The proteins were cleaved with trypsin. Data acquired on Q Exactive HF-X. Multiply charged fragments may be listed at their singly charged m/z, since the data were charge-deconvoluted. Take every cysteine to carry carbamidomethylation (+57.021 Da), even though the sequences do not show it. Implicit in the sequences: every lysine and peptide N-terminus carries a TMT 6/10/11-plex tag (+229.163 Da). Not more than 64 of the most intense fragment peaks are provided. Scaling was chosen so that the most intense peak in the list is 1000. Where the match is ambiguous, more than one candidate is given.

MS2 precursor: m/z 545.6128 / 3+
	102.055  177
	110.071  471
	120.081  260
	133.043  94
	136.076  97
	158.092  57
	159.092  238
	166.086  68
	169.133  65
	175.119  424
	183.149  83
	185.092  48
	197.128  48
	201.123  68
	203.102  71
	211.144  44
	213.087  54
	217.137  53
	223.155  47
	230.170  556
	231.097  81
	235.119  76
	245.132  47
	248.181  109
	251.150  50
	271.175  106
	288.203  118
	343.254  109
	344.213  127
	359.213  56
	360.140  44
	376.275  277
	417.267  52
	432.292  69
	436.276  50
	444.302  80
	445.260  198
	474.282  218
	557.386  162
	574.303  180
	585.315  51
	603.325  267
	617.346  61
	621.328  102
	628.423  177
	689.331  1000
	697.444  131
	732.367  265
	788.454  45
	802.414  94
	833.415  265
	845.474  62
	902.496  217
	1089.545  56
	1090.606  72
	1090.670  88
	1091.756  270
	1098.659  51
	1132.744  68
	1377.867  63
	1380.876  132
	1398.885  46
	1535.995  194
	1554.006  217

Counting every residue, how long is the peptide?
Peptide length = 11 residues.

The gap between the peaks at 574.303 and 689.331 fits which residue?
Observed 115.028, residue mass 115.027, matched to aspartate (D).

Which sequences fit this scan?
NTEDLTEEWLR (0.99)

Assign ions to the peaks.
689.331 (b4); 230.170 (intact tag); 175.119 (y1); 603.325 (y4); 833.415 (y6); 732.367 (y5); 159.092 (imm(W)); 474.282 (y3); 445.260 (b2); 574.303 (b3); 102.055 (imm(E)); 344.213 (b1); 288.203 (y2); 271.175 (y2-17); 802.414 (b5); 158.092 (y1-17); 417.267 (a2); 585.315 (y4-18); 360.140 (TEE internal)

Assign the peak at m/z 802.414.
The identity of the m/z 802.414 peak is b5: the first 5 residues (NTEDL), charge 1+.